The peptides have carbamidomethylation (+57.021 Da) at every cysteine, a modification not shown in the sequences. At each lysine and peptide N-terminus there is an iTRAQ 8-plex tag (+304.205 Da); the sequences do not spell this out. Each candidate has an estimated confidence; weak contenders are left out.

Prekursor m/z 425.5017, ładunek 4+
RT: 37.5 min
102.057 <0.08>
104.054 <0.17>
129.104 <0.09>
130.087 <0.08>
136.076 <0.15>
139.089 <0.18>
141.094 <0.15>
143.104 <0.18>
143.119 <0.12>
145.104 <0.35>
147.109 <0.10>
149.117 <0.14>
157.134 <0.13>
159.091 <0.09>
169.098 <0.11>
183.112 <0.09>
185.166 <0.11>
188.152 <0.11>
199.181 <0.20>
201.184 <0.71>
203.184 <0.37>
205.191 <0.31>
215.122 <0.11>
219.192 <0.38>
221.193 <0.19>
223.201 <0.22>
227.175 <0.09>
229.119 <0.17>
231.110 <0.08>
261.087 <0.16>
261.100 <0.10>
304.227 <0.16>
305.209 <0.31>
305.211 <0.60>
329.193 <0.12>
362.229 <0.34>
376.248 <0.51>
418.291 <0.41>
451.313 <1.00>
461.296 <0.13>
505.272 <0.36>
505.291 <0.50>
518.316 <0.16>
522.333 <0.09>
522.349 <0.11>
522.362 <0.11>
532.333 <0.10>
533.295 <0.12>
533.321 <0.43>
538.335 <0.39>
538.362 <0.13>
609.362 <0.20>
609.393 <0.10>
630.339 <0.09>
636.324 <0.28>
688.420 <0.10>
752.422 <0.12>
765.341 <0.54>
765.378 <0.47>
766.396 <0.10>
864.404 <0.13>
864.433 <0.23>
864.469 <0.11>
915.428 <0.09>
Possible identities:
#1 AEMEVLLASK	confident
Molecular formula: C61[13C]14H131N17[15N]2O22S
Explained intensity: 28%
Bonds covered: 7 of 9
Source protein: Plectin (PYGM, A0ABI7VTX6)
Protein positions: 2148-2157
Organism: Felis catus
Peak annotations:
102.057 <0.08> = ?
104.054 <0.17> = immonium M
129.104 <0.09> = ?
130.087 <0.08> = ?
136.076 <0.15> = ?
139.089 <0.18> = ?
141.094 <0.15> = ?
143.104 <0.18> = ?
143.119 <0.12> = ?
145.104 <0.35> = ?
147.109 <0.10> = ?
149.117 <0.14> = ?
157.134 <0.13> = ?
159.091 <0.09> = ?
169.098 <0.11> = ?
183.112 <0.09> = ?
185.166 <0.11> = ?
188.152 <0.11> = ?
199.181 <0.20> = ?
201.184 <0.71> = ?
203.184 <0.37> = ?
205.191 <0.31> = ?
215.122 <0.11> = ?
219.192 <0.38> = ?
221.193 <0.19> = ?
223.201 <0.22> = ?
227.175 <0.09> = ?
229.119 <0.17> = ?
231.110 <0.08> = ?
261.087 <0.16> = ?
261.100 <0.10> = ?
304.227 <0.16> = ?
305.209 <0.31> = ?
305.211 <0.60> = tag ion
329.193 <0.12> = ?
362.229 <0.34> = ?
376.248 <0.51> = b1
418.291 <0.41> = ?
451.313 <1.00> = y1
461.296 <0.13> = ?
505.272 <0.36> = ?
505.291 <0.50> = b2
518.316 <0.16> = ?
522.333 <0.09> = ?
522.349 <0.11> = ?
522.362 <0.11> = ?
532.333 <0.10> = y7 2+
533.295 <0.12> = ?
533.321 <0.43> = ?
538.335 <0.39> = ?
538.362 <0.13> = ?
609.362 <0.20> = ?
609.393 <0.10> = y3
630.339 <0.09> = ?
636.324 <0.28> = b3
688.420 <0.10> = ?
752.422 <0.12> = ?
765.341 <0.54> = ?
765.378 <0.47> = b4
766.396 <0.10> = ?
864.404 <0.13> = ?
864.433 <0.23> = b5
864.469 <0.11> = ?
915.428 <0.09> = ?

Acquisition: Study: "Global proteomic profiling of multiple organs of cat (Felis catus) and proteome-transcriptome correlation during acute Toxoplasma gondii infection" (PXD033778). Material from Felis catus was analysed. The sample: time: 7 days post-infection. Digestion enzyme: trypsin. MS used: TripleTOF 5600.